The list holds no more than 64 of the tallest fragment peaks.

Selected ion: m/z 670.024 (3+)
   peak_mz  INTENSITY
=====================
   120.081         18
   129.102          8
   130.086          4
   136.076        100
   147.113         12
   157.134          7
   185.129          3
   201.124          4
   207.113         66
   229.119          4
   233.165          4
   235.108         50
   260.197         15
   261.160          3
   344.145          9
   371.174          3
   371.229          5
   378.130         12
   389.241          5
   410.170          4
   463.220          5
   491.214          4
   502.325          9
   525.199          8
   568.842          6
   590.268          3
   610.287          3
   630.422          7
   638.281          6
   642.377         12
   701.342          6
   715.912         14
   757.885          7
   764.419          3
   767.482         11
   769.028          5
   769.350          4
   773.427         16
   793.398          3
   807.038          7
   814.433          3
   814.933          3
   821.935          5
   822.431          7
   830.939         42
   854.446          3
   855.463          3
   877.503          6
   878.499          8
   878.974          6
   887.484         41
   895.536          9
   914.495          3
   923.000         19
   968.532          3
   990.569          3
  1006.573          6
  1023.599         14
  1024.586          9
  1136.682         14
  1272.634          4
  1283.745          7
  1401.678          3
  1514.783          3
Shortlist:
* YAIDDFFLQQHKLEIK [very strong]
Mods: none | Calculated mass: 2007.0466 Da | Explained intensity: 86% | Bonds covered: 15 of 15 | Taxon: Cellulophaga lytica
Identified fragments:
imm. Y 136.08
a2 207.11
b2 235.11
y13(2+) 830.94
y14(2+) 887.48
y15(2+) 923.00
imm. F 120.08
y12(2+) 773.43
y2 260.20
y8 1023.60
y11(2+) 715.91
y9 1136.68
y10(2+) 642.38
int DDF 378.13
y1 147.11
y6 767.48
y7 895.54
int IDD 344.15
y4 502.33
y1-18 129.10
int DDFF 525.20
y13-17(2+) 822.43
y10 1283.75
int AI-28 157.13
y5 630.42
y9(2+) 568.84
y8-17 1006.57
y14-17(2+) 878.97
y3 389.24
b4 463.22
y3-18 371.23
y13-18(2+) 821.94
int FL-28 233.17
y1-17 130.09
int ID 229.12
int DFF 410.17
int ID-28 201.12
int IDDF 491.21
y12-18(2+) 764.42
y15-17(2+) 914.50
int AI 185.13
int FL 261.16

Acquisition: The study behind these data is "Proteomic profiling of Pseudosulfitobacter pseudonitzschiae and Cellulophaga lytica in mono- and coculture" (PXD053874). The study's record names Cellulophaga lytica and Pseudosulfitobacter pseudonitzschiae. Sample details: material: cells from agar colonies; medium: RMAR agar (1.2% agar). Peptides were generated by digestion with trypsin. The measurements used Orbitrap Exploris 480 as the mass spectrometer and HCD for fragmentation.